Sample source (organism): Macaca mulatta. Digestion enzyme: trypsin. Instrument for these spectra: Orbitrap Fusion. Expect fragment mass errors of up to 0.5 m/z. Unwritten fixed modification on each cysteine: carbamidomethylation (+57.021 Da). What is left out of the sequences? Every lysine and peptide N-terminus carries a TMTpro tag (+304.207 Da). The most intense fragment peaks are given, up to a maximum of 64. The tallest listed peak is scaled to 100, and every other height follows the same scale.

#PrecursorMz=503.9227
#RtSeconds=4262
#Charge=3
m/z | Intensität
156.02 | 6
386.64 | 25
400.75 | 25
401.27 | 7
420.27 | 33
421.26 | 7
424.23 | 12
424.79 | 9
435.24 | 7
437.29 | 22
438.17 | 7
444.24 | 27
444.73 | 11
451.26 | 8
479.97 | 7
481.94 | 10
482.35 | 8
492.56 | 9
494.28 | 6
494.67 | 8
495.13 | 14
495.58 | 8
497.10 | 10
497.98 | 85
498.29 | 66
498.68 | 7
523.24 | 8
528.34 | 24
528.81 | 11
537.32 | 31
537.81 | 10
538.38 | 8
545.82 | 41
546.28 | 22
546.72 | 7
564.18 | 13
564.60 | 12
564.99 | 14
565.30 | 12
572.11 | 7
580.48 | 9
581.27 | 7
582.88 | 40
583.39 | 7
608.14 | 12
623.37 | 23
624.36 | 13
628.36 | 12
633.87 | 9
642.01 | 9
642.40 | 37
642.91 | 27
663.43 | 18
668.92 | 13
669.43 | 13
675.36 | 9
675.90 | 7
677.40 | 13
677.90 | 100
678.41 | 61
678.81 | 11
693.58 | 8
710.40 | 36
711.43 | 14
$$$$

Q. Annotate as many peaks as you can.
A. 156.02 -> y1, 400.75 -> b4++, 420.27 -> b1, 421.26 -> b1 M+1, 424.23 -> y7++, 435.24 -> b5-H2O++, 437.29 -> y4, 438.17 -> y4 M+1, 444.24 -> b5++, 497.98 -> precursor-H2O+++, 537.32 -> b6++, 545.82 -> y9++, 623.37 -> y5, 642.40 -> b8++, 663.43 -> b3, 668.92 -> b9-H2O++, 677.90 -> b9++, 710.40 -> y6, 711.43 -> y6 M+1

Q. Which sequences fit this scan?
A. DGWHSWPIAH - 99%

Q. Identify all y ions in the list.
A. y1, y4, y5, y6, y7 and y9.

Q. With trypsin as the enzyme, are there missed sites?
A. There are none.